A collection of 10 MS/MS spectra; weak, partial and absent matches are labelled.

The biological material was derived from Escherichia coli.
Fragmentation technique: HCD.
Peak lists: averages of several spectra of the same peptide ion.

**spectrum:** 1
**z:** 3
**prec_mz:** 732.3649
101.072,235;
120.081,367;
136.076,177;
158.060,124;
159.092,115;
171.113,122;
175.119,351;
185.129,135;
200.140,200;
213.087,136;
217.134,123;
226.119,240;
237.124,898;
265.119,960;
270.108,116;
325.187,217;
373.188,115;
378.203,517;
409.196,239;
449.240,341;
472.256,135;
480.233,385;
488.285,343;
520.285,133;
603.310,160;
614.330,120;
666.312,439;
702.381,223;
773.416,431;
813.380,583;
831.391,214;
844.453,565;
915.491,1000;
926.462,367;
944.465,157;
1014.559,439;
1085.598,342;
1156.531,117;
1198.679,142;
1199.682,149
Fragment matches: {"175.12": "y1 +R", "520.29": "y4 +VVM[Oxidation]", "101.07": "imm Q", "120.08": "imm F", "159.09": "imm W"}
Proposed peptide: GWQVPAFTLGGE[Dioxidation]ATDIVVM[Oxidation]R, low

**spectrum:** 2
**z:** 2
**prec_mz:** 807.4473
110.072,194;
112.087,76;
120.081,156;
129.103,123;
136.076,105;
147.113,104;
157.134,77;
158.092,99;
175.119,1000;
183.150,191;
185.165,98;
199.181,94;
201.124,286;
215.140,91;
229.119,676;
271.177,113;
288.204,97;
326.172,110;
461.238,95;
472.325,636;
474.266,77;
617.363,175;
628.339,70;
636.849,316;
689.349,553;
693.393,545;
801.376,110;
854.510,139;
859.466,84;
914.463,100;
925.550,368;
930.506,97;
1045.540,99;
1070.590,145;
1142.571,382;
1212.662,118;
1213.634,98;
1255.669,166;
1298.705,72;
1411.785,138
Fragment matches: {"175.12": "y1 +R", "288.20": "y2 +L", "472.33": "y4 +AL", "854.51": "y8", "925.55": "y9 +A", "636.85": "y12^2+ +PID[Cation:Na]", "693.39": "y13^2+ +I", "229.12": "b2 +VE", "689.35": "b6", "914.46": "b9 +APG", "1142.57": "b11 +ID", "158.09": "y1-NH3", "271.18": "y2-NH3", "1045.54": "y10-NH3", "1255.67": "y12-NH3", "628.34": "y12-NH3^2+", "201.12": "a2", "461.24": "IPID[Cation:Na] internal", "112.09": "imm R-NH3"}
Proposed peptide: VEIPIDAPGIDALLR plus a sodium ion in place of a proton (+21.982 Da), site not determined, high
Species: Escherichia coli

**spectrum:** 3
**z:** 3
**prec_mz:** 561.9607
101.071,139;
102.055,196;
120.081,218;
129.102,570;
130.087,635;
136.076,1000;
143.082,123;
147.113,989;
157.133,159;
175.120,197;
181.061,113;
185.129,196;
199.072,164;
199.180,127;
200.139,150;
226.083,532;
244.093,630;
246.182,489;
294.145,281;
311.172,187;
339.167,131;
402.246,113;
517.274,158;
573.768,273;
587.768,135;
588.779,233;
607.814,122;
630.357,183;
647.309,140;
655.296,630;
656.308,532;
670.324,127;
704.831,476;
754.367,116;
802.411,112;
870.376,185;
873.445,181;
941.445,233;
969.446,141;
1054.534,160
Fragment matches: {"802.41": "y8", "873.45": "y9 +A", "607.81": "y13^2+", "244.09": "b2 +EN", "1054.53": "y11-H2O", "226.08": "b2-H2O", "339.17": "b3-H2O", "102.06": "a1", "101.07": "imm Q", "136.08": "imm Y"}
Proposed peptide: ENIIAAAQAGASGYVVK, carrying a sodium ion in place of a proton (+21.982 Da) at an undetermined site, fairly high
Species: Escherichia coli

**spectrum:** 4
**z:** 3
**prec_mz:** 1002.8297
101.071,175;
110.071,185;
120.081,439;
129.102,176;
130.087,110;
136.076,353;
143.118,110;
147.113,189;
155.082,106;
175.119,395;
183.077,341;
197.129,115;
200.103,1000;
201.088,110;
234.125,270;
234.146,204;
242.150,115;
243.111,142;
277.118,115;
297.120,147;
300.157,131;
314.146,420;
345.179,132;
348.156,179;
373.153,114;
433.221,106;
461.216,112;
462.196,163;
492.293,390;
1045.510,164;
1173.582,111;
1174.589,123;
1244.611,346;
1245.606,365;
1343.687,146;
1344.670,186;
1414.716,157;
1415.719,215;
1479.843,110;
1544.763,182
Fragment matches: {"175.12": "y1 +R", "492.29": "y4 +FGL", "1045.51": "y8", "1173.58": "y9 +Q", "1244.61": "y10 +A", "1343.69": "y11 +V", "1414.72": "y12 +A", "433.22": "y7-NH3^2+", "242.15": "AVA internal", "300.16": "EAV internal", "348.16": "FEA internal", "462.20": "NFEA internal", "101.07": "imm Q", "120.08": "imm F", "136.08": "imm Y", "1174.59": "y9 isotope", "1245.61": "y10 isotope", "1344.67": "y11 isotope", "1415.72": "y12 isotope"}
Proposed peptide: TPISGGFANKTQNFEAVAQYQFDFGLR, fairly high

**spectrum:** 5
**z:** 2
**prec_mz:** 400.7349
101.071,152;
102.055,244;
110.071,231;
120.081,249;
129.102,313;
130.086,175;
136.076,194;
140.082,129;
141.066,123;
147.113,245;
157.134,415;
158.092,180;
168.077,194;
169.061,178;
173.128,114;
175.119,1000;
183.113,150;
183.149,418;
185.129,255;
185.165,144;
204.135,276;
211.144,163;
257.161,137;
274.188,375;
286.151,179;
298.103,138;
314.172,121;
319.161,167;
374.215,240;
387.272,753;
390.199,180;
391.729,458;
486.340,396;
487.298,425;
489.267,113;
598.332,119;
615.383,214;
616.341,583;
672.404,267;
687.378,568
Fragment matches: {"175.12": "y1 +R", "274.19": "y2 +V", "387.27": "y3 +L", "486.34": "y4 +V", "615.38": "y5 +E", "672.40": "y6 +G", "257.16": "y2-NH3", "168.08": "b2-H2O", "169.06": "b2-NH3", "298.10": "b3-NH3", "101.07": "a1", "158.09": "a2", "391.73": "p-H2O^2+", "102.06": "imm E"}
Proposed peptide: QGEVLVR, high
Species: Escherichia coli
Another precursor seems to contribute: LAELAQR/2 at m/z 400.73, with b2 185.13, b3 314.17, y3 374.22, y4 487.30, y5 616.34, y6 687.38

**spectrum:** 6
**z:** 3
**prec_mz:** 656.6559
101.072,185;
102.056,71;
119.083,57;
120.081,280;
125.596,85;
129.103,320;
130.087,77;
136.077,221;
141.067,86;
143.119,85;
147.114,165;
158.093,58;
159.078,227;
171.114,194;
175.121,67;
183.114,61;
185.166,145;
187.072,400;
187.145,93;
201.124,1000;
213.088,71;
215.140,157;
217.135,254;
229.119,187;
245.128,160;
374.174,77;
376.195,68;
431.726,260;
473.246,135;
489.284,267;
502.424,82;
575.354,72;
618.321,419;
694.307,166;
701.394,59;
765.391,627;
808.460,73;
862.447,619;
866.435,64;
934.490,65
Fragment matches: {"175.12": "y1 +R", "376.20": "y3 +NS", "489.28": "y4 +I", "618.32": "y5 +E", "765.39": "y6 +F", "862.45": "y7 +P", "431.73": "y7^2+", "473.25": "b4", "158.09": "y1-NH3", "245.13": "y2-NH3", "374.17": "PFE internal", "102.06": "imm E", "120.08": "imm F"}
Proposed peptide: PLFDM[Oxidation]AKGETPFEINSR, fairly high
Species: Escherichia coli

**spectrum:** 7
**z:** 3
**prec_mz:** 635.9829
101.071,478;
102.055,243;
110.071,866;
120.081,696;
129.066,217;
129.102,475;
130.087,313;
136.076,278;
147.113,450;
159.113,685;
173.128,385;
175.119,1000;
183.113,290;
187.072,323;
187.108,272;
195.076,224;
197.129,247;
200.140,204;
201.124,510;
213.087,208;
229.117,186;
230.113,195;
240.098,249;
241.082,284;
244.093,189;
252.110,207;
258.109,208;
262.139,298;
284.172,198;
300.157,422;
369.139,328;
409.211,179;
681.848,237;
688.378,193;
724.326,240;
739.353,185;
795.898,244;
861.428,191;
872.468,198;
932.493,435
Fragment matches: {"147.11": "y1 +K", "262.14": "y2 +D", "409.21": "y3 +F", "258.11": "b2 +QE", "129.10": "y1-H2O", "130.09": "y1-NH3", "240.10": "b2-H2O", "241.08": "b2-NH3", "369.14": "b3-NH3", "724.33": "b6-H2O", "101.07": "a1", "230.11": "a2", "102.06": "imm E", "110.07": "imm H", "120.08": "imm F", "136.08": "imm Y"}
Proposed peptide: QEQLENLVNHY[Oxidation]LFDK, fairly high
Species: Escherichia coli

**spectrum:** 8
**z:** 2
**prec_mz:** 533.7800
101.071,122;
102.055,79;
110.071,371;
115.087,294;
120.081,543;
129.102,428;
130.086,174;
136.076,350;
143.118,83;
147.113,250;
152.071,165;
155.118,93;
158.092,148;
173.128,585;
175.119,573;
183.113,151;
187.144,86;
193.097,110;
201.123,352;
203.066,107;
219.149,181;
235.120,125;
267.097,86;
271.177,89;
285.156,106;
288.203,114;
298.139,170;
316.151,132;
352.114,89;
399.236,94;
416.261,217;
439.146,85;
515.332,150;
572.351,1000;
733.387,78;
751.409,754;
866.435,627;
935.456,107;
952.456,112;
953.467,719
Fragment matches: {"175.12": "y1 +R", "288.20": "y2 +L", "416.26": "y3 +Q", "515.33": "y4 +V", "572.35": "y5 +G", "751.41": "y6 +Y[Oxidation]", "866.44": "y7 +D", "953.47": "y8 +S", "201.12": "b2 +LS", "316.15": "b3 +D", "158.09": "y1-NH3", "271.18": "y2-NH3", "399.24": "y3-NH3", "935.46": "y8-H2O", "183.11": "b2-H2O", "298.14": "b3-H2O", "173.13": "a2", "203.07": "SD internal", "285.16": "GVQ internal", "352.11": "DY[Oxidation]G internal", "439.15": "SDY[Oxidation]G internal", "101.07": "imm Q", "136.08": "imm Y"}
Proposed peptide: LSDY[Oxidation]GVQLR, high
Species: Escherichia coli

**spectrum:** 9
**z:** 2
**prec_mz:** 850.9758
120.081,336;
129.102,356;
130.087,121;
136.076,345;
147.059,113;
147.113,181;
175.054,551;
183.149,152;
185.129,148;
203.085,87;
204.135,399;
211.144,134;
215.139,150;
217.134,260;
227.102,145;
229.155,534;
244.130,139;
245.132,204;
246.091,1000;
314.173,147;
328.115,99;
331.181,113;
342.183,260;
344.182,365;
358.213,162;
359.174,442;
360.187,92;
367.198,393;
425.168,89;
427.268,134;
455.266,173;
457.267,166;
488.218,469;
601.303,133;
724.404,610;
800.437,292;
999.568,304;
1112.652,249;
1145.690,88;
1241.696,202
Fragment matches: {"147.11": "y1 +K", "204.14": "y2 +G", "367.20": "y3 +Y", "724.40": "y6 +PFI", "999.57": "y8 +FK", "1112.65": "y9 +L", "1241.70": "y10 +E", "129.10": "y1-H2O", "130.09": "y1-NH3", "314.17": "ALE internal", "358.21": "PFI internal", "120.08": "imm F", "136.08": "imm Y"}
Proposed peptide: KM[Oxidation]ALELFKPFIYGK, high
Species: Escherichia coli

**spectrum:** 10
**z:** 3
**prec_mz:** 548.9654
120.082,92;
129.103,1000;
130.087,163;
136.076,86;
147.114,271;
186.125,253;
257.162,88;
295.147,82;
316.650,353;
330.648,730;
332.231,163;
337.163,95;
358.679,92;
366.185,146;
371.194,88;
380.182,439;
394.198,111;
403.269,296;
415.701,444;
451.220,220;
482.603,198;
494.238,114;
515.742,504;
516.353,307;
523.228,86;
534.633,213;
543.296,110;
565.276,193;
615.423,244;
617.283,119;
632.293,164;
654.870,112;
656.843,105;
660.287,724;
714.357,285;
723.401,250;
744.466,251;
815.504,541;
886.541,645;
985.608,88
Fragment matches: {"147.11": "y1 +K", "332.23": "y3 +GK", "403.27": "y4 +A", "516.35": "y5 +I", "615.42": "y6 +V", "744.47": "y7 +E", "815.50": "y8 +A", "886.54": "y9 +A", "985.61": "y10 +V", "654.87": "y13^2+ +EGH", "723.40": "y14^2+ +H", "482.60": "y14^3+", "337.16": "b3 +[Carbamyl]-GVH", "523.23": "b5 +EG", "660.29": "b6 +H", "330.65": "b6^2+", "380.18": "b7^2+ +V", "415.70": "b8^2+ +A", "451.22": "b9^2+ +A", "515.74": "b10^2+ +E", "565.28": "b11^2+ +V", "129.10": "y1-H2O", "130.09": "y1-NH3", "632.29": "a6", "543.30": "p-NH3^3+", "186.13": "GK internal", "257.16": "AGK internal", "366.19": "VHE internal", "371.19": "VAAE internal"}
Proposed peptide: [Carbamyl]-GVHEGHVAAEVIAGKK, high
Species: Escherichia coli